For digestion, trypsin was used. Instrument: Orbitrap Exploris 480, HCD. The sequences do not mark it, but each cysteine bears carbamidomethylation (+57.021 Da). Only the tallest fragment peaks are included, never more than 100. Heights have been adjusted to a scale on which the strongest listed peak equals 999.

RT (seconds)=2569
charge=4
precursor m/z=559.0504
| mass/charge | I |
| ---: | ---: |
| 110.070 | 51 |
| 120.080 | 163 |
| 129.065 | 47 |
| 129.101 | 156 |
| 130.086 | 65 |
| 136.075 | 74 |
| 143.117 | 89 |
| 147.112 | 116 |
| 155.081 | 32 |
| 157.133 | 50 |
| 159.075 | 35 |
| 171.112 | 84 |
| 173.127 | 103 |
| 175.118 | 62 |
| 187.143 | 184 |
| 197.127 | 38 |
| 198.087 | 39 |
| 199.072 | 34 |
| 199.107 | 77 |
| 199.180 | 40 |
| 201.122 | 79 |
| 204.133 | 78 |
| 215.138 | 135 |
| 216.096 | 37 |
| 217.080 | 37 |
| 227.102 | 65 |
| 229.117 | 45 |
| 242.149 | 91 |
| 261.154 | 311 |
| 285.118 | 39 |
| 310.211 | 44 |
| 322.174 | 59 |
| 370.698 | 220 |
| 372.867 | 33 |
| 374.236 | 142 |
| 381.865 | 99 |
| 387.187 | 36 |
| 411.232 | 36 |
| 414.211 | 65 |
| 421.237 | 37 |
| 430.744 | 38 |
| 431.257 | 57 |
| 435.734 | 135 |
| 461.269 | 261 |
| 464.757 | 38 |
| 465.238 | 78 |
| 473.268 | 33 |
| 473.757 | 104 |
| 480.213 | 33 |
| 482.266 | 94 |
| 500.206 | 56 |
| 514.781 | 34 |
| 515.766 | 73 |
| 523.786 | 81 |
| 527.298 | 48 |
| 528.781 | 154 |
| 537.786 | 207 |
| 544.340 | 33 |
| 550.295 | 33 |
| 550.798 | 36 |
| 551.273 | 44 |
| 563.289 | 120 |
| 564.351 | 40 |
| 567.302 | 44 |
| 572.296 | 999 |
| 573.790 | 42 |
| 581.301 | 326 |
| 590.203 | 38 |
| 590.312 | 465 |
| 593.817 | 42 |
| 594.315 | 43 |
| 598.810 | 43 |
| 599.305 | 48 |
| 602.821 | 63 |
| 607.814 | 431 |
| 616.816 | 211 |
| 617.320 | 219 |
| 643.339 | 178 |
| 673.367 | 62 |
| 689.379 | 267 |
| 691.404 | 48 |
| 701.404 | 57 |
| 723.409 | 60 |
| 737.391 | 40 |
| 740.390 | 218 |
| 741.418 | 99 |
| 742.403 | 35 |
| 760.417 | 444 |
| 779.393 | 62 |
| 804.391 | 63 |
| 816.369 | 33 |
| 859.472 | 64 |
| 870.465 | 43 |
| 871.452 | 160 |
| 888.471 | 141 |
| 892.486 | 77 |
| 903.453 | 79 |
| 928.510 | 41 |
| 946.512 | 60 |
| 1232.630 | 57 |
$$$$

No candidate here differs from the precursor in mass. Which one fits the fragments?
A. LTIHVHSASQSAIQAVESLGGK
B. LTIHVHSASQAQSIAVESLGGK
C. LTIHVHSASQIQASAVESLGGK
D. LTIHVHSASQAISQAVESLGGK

Candidate A, LTIHVHSASQSAIQAVESLGGK. Matched ions (b and y): 21 for A, 16 for B, 17 for C and 18 for D.

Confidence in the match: near certain
Fragment assignments: y6-H2O (572.296), y6 (590.312), y8 (760.417), b12-H2O++ (607.814), b11++ (581.301), y3 (261.154), y7 (689.379), y5 (461.269), b12++ isotope (617.320), b12++ (616.816), b10++ (537.786), a2 (187.143), y9-NH3 (871.452), y1-H2O (129.101), b10-H2O++ (528.781), y4 (374.236), y9 (888.471), y9-H2O++ (435.734), b2 (215.138), y1 (147.112), b9++ (473.757), internal SL-CO (173.127), internal IQ (242.149), internal AV-CO (143.117), internal AV (171.112), internal SL (201.122), y2 (204.133), y1-NH3 (130.086), b8 (859.472), b13++ (673.367), b9 (946.512), b6 (701.404), b12 (1232.630), immonium H (110.070), internal VE (229.117), b3-H2O (310.211), y9-H2O (870.465), b14++ (737.391), b5 (564.351), internal SQ-H2O (198.087), b2-H2O (197.127), b9-H2O++ (464.757), b8-H2O++ (421.237), internal SQ (216.096), internal ES (217.080), internal AVES (387.187), internal SA (159.075), y8-H2O (742.403), internal ES-H2O (199.072)
Apparently also in the isolation window: LYHILTPVPPEELR (3+, m/z 559.65): y1 (175.118), b3 (414.211), b4 (527.298), y5 (643.339), y6 (740.390)